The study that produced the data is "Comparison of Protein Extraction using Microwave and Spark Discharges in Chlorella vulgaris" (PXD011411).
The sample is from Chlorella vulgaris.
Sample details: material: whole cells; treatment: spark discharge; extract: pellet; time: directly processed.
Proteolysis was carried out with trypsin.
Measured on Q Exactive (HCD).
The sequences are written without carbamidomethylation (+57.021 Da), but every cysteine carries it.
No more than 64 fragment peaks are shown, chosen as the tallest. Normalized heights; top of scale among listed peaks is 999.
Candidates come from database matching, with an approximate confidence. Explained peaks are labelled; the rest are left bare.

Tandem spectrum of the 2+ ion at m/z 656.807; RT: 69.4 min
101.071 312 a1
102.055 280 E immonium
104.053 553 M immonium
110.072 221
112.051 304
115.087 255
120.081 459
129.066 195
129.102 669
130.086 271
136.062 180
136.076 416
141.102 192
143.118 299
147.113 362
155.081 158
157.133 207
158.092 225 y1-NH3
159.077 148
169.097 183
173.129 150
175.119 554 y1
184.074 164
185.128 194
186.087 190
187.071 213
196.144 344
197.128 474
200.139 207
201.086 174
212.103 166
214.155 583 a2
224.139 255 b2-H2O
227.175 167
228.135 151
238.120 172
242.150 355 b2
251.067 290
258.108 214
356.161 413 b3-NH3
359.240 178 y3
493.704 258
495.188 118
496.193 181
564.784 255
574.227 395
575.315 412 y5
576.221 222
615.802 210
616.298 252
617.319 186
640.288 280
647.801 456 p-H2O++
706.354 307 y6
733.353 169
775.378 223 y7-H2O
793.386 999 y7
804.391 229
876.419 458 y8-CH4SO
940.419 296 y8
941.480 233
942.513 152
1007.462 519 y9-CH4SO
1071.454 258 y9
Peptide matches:
1) QLMM(ox)SMSEAIR - firm, 99%
Modifications: oxidation on M4; Formula: C52H93N15O18S3; Calculated monoisotopic mass: 1311.5985 Da; Backbone bonds with an ion: 7 of 10; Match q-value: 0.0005; From protein: Sedoheptulose-1,7-bisphosphatase, chloroplastic (D9Q98_005810, A0A9D4Z0Y1); Location: 90-100; Observed mass: 1311.599 Da; Residues the ladder does not order: Q1-L2, S7-E8, A9-I10